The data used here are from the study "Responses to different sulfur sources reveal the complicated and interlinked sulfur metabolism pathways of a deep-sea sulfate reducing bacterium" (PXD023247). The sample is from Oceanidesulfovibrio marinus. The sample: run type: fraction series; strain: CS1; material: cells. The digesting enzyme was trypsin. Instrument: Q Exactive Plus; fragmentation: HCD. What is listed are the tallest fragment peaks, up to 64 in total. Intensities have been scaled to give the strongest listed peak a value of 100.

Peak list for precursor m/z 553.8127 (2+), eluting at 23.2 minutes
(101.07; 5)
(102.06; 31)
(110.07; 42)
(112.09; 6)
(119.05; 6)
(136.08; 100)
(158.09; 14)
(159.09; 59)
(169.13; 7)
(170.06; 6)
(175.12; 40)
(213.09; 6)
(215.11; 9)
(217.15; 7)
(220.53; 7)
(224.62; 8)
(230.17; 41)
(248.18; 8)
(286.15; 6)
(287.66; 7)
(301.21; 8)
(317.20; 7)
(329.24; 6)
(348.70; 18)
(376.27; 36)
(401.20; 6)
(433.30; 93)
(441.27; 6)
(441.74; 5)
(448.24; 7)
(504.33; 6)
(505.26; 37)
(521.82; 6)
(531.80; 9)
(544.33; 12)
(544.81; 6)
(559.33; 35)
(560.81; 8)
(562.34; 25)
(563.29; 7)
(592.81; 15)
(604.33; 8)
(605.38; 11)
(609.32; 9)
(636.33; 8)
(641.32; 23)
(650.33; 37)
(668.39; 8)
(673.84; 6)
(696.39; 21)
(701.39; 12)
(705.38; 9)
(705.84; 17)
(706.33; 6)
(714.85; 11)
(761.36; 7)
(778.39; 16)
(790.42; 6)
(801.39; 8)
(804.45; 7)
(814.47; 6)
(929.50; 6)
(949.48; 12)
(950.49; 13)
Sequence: (+229.16)-SWTTVAGR - 99%
PTMs: a TMT 6/10/11-plex tag on the N-terminus | Cleavages seen: 5 of 7 | Order not fixed by the main ion series: W2-T3, A6-G7
Fragment annotation: 175.12 y1, 790.42 y7, 317.20 b1, 604.33 b3, 705.38 b4, 804.45 b5, 158.09 y1-NH3, 215.11 y2-NH3, 286.15 y3-NH3, 544.81 p-H2O^2+, 112.09 imm R-NH3, 159.09 imm W, 230.17 cleaved tag